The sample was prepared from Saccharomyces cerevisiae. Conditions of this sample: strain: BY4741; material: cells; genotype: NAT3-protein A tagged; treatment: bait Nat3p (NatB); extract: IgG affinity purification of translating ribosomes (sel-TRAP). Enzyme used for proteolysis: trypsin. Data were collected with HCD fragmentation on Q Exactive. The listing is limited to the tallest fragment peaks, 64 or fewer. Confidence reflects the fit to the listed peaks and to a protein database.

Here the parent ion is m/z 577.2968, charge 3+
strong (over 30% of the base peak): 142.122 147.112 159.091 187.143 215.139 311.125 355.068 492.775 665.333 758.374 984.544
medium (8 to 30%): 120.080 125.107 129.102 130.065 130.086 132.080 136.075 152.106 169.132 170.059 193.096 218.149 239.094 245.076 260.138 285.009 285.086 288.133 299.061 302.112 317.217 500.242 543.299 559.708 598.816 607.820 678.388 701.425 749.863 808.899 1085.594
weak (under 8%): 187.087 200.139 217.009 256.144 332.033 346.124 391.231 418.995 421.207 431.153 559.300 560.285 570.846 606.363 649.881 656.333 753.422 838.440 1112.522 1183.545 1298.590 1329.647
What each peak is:
y(1)+ +K 147.112
y(2)+ +A 218.149
y(3)+ +V 317.217
y(6)+ +RVE 701.425
y(9)+ +PAD 984.544
y(9)++ 492.775
y(10)+ +T 1085.594
y(10)++ 543.299
y(11)++ +E 607.820
y(12)+ +D 1329.647
y(12)++ 665.333
y(13)++ +W 758.374
y(14)++ +T 808.899
b(2)+ +LT 215.139
y(1)-H2O+ 129.102
y(1)-NH3+ 130.086
y(2)-H2O+ 200.139
y(11)-H2O++ 598.816
y(12)-H2O++ 656.333
y(13)-NH3++ 749.863
a(2)+ 187.143
DE internal 245.076
TW-CO internal 260.138
TW internal 288.133
WD internal 302.112
DET internal 346.124
WDE internal 431.153
DRVE internal 500.242
imm W 159.091
Match: LTWDETPADRVEVAK
Confidence in the match: 99%
Also possible: none found
Elemental formula: C76H120N20O26; Precursor mass error: +0.2 ppm; Matched intensity: 62%; Bond coverage: 10 of 14; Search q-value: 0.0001